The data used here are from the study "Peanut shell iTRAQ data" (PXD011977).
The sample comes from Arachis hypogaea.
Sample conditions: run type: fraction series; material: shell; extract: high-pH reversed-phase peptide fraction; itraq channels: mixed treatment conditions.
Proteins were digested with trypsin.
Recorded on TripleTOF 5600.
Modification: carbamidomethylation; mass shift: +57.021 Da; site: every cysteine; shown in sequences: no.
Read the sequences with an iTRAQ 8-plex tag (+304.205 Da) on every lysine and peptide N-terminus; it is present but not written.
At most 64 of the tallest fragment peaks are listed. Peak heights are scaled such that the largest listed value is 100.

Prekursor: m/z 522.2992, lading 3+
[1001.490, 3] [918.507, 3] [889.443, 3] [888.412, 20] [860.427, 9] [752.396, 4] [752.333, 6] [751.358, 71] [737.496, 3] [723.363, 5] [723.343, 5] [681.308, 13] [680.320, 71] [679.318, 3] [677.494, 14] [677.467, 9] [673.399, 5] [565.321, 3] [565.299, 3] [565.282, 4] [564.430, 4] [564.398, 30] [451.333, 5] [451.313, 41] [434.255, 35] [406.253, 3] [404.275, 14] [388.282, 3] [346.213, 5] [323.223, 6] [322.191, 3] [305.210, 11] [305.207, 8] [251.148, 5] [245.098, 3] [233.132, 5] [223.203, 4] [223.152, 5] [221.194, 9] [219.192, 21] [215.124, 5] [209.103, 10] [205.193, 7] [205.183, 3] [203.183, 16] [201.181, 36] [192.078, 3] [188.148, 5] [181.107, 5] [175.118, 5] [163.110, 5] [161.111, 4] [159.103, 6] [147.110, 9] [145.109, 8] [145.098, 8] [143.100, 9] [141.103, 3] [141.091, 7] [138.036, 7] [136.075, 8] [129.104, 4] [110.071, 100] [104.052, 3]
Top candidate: EMDAHLLK (prob. 90%)
PTMs: only the fixed ones
Chemical formula: C55[13C]14H117N17[15N]2O19S
Calculated monoisotopic mass: 1563.8904 Da
Backbone bonds with an ion: 7 of 7
Order taken from the database: none
Marked peaks:
| m/z | ion |
|---|---|
| 104.052 | imm. M |
| 110.071 | imm. H |
| 181.107 | internal-AH-CO |
| 209.103 | internal-AH |
| 251.148 | internal-HL |
| 305.210 | tag ion |
| 406.253 | a1+ |
| 434.255 | b1+ |
| 451.313 | y1+ |
| 564.398 | y2+ |
| 565.299 | b2+ |
| 677.494 | y3+ |
| 680.320 | b3+ |
| 723.363 | a4+ |
| 751.358 | b4+ |
| 860.427 | a5+ |
| 888.412 | b5+ |
| 1001.490 | b6+ |